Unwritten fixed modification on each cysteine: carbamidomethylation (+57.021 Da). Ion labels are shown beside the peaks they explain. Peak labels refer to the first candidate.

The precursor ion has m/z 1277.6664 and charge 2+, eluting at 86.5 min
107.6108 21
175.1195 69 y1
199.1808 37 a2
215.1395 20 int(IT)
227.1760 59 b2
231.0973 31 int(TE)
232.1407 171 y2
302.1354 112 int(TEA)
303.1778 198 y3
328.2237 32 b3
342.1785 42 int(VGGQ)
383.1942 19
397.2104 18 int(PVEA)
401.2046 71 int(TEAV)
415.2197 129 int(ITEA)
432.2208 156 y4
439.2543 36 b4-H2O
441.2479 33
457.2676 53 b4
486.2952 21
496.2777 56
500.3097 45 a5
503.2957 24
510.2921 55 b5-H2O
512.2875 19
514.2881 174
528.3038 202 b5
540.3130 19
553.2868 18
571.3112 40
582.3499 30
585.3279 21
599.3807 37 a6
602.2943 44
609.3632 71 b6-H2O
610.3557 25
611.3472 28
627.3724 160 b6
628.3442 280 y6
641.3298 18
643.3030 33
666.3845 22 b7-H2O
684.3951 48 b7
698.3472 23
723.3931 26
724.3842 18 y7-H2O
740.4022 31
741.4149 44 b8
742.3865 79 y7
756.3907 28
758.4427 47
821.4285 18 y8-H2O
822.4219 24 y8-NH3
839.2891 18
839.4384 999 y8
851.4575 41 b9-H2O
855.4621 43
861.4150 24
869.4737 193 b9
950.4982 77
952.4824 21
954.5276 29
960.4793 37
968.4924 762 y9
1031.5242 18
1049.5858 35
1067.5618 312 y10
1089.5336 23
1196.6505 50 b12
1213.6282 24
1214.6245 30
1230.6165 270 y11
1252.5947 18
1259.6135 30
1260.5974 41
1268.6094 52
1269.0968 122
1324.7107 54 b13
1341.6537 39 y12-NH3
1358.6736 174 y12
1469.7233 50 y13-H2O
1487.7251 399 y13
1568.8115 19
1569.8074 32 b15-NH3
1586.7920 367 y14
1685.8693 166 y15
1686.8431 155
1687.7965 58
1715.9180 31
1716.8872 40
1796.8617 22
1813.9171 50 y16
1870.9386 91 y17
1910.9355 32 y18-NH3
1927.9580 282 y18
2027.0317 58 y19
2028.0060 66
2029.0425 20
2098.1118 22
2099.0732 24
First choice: IITEAVGGQVVEQYVEPNPVEAGR
Probability correct: 99%
Formula: C112H180N30O38; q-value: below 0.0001; Precursor neutral mass: 2553.318 Da

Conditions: Experimental condition: material: tempeh; extract: SDS lysate, S-Trap tryptic peptides. The sample was digested using trypsin. Mass spectrometer: Orbitrap Exploris 480. Fragmentation method: HCD.